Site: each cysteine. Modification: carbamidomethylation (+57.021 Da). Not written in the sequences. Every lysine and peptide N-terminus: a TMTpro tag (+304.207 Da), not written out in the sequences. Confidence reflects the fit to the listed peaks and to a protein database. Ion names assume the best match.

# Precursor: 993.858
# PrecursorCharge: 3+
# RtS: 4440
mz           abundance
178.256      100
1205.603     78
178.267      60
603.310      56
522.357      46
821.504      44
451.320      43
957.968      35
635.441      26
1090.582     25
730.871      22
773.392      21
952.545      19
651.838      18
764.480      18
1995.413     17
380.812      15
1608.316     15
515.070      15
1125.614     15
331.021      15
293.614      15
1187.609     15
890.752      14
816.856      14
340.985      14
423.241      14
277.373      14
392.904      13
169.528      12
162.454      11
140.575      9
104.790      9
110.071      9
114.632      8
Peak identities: {"451.320": "y1", "522.357": "y2", "635.441": "y3", "764.480": "y4", "821.504": "y5", "952.545": "y6", "1090.582": "b7", "1205.603": "b8", "603.310": "b8 2+", "651.838": "b9 2+", "773.392": "b11 2+", "957.968": "b15 2+"}
Top candidate: VREATNDDPWGPSGQLMGEIAK (confidence 0.99)
Bond coverage: 11 of 21 | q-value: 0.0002 | Protein: Clathrin interactor 1 (Clint1, Q99KN9) | Protein positions: 36-57 | Protein's organism: Mus musculus | Stretches of unproven order: V1-D7, W10-G11, P12-Q15

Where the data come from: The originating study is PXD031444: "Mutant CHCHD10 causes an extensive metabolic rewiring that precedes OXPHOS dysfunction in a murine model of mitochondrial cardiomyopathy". Origin (species): Mus musculus. The sample: material: heart. Proteolytic enzyme: trypsin. Spectra from Orbitrap Fusion Lumos, fragmentation method HCD.